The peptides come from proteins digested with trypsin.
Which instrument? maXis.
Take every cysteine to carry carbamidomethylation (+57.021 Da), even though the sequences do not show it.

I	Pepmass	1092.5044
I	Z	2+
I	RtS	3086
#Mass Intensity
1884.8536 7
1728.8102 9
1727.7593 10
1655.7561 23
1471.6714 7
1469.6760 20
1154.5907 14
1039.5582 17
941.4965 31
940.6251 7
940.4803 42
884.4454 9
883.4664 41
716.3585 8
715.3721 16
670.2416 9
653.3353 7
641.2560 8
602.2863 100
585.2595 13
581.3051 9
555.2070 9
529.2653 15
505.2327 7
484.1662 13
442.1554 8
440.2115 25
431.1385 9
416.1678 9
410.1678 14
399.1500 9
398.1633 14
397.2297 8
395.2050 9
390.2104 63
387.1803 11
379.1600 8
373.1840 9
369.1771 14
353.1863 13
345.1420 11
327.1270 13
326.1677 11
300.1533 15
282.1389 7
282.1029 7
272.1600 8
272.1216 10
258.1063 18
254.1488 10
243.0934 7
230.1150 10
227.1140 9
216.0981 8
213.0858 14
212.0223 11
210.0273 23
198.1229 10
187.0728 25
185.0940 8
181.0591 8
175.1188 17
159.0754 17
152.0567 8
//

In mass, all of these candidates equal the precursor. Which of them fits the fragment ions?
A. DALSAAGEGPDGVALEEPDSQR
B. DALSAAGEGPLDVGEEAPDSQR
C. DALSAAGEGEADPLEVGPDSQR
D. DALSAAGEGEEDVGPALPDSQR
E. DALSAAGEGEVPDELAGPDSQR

Select D (DALSAAGEGEEDVGPALPDSQR). Matched b and y ions per candidate: 11 for A, 11 for B, 11 for C, 16 for D and 11 for E.

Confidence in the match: 99%
Annotated peaks: 159.0754 a2, 175.1188 y1, 187.0728 b2, 213.0858 internal PD, 216.0981 internal SQ, 230.1150 internal SAA, 254.1488 internal VGP, 258.1063 internal AGE, 272.1216 internal DVG, 272.1600 a3, 300.1533 b3, 326.1677 internal LPD, 369.1771 b4-H2O, 373.1840 y3-NH3, 387.1803 b4, 390.2104 y3, 431.1385 internal GEED, 440.2115 b5-H2O, 505.2327 y4, 529.2653 b6, 585.2595 y5-NH3, 602.2863 y5, 715.3721 y6, 883.4664 y8, 940.4803 y9, 1039.5582 y10, 1154.5907 y11, 1469.6760 y14, 1655.7561 y16, 1884.8536 y19